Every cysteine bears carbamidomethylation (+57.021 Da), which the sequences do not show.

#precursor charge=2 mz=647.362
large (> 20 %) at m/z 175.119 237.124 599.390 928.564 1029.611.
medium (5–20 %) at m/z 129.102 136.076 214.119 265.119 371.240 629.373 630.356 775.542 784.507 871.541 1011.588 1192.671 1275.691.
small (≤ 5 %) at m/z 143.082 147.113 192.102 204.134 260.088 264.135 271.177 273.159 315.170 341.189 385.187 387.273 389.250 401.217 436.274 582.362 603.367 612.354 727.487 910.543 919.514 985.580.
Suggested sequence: TYTGSGKPILTR
Confidence in the match: 99%
Formula: C57H96N16O18; Theoretical neutral mass: 1292.7089 Da; Explained intensity: 79%; Bond coverage: 9 of 11; Protein match: Uncharacterized protein (g.35927, A0A1B6EI96); Residues: 157-168; Order not shown by the fragments: P8-I9, L10-T11
Assigned peaks: 136.076 = Imm-Y, 175.119 = y1, 237.124 = a2, 265.119 = b2, 273.159 = int(SGK), 371.240 = y3-18, 389.250 = y3, 436.274 = y8^2, 582.362 = y5-17, 599.390 = y5, 727.487 = y6, 784.507 = y7, 871.541 = y8, 910.543 = y9-18, 928.564 = y9, 1011.588 = y10-18, 1029.611 = y10, 1192.671 = y11

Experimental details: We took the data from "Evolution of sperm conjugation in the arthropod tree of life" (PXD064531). Sample details: organism: Cuerna striata; material: spermatostyles (pooled from several males); extract: SDS-PAGE gel slice, in-gel tryptic digest; fraction: gel slice 2. enzyme=trypsin. For these measurements the instrument was Orbitrap Fusion Lumos.